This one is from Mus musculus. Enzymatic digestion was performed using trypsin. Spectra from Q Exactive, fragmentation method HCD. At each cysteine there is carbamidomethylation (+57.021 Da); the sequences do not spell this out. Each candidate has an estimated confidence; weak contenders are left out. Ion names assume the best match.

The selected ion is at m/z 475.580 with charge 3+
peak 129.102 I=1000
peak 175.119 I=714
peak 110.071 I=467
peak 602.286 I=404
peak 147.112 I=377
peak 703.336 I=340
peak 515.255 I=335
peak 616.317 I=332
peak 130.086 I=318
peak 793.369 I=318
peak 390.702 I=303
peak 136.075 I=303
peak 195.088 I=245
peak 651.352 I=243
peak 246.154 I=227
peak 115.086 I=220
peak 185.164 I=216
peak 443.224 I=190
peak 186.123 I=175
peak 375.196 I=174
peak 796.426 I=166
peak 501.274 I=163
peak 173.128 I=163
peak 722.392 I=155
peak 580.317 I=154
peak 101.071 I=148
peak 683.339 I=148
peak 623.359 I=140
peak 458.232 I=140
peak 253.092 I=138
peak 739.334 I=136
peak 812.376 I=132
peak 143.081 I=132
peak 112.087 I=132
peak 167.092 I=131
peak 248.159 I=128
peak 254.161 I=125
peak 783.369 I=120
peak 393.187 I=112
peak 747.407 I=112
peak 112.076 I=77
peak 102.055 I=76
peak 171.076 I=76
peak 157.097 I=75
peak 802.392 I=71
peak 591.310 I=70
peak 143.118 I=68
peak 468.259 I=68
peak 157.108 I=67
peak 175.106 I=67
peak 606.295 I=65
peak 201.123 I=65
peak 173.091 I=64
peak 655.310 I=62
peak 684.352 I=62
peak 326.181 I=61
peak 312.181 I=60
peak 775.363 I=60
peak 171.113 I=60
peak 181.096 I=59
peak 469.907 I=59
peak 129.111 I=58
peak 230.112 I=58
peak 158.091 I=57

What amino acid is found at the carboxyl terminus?
R, that is, arginine.

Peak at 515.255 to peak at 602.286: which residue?
Taking the difference yields 87.031, in agreement with serine (S), residue mass 87.032.

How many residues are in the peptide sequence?
The peptide is 14 residues long.

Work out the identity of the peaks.
175.119 y1 +R | 458.232 y4 +GPE | 515.255 y5 +G | 602.286 y6 +S | 703.336 y7 +T | 443.224 y13^3 | 254.161 b2 +PR | 580.317 b5 +PTQ | 651.352 b6 +A | 326.181 b6^2 | 722.392 b7 +A | 157.108 y1-18 | 158.091 y1-17 | 623.359 a6 | 469.907 p-17^3 | 101.071 Imm-Q | 102.055 Imm-E | 112.087 Imm-R-17

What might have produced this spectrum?
PRPTQAATSGGPER
Conf.: 0.99